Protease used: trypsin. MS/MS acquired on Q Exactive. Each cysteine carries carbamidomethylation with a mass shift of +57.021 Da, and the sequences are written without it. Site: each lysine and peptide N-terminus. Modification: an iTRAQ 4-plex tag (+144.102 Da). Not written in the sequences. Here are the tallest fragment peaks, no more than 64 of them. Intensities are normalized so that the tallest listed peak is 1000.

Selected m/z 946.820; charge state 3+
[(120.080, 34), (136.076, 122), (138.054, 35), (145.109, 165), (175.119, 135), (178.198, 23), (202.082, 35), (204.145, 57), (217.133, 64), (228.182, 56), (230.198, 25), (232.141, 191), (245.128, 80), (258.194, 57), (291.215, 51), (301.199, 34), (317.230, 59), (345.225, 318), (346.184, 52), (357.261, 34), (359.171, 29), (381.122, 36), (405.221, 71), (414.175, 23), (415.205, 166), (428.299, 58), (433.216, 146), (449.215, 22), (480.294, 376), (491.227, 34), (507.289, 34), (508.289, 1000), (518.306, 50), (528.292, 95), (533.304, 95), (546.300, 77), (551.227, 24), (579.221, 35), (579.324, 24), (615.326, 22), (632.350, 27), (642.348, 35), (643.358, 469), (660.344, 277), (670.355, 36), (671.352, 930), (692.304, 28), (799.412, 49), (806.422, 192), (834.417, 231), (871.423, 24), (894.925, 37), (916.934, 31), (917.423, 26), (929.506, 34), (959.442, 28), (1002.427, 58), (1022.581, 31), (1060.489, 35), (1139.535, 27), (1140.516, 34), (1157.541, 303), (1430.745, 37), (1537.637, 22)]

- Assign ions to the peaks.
  y1 175.119 | y4 579.324 | y6 799.412 | y7 959.442 | y8 1060.489 | y9 1157.541 | b1 232.141 | b2 346.184 | b3 433.216 | b4 546.300 | b5 660.344 | y3-NH3 449.215 | y9-H2O 1139.535 | y9-NH3 1140.516 | b3-H2O 415.205 | b4-H2O 528.292 | a1 204.145 | a3 405.221 | a4 518.306 | a5 632.350 | int NPF 359.171 | int CGY 381.122 | int PTCGY 579.221 | int PTCGYL 692.304 | imm(F) 120.080 | imm(Y) 136.076 | tag ion 145.109

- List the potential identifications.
  SNSLNPFYTLQKPTCGYLYQR
ID confidence: 99%
Close rivals: nothing close

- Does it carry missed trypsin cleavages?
  None present.

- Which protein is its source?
  Ciliary microtubule inner protein 3 (Cimip3, Q8K168), residues 169 to 189.

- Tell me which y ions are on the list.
  y1, y4, y6, y7, y8 and y9.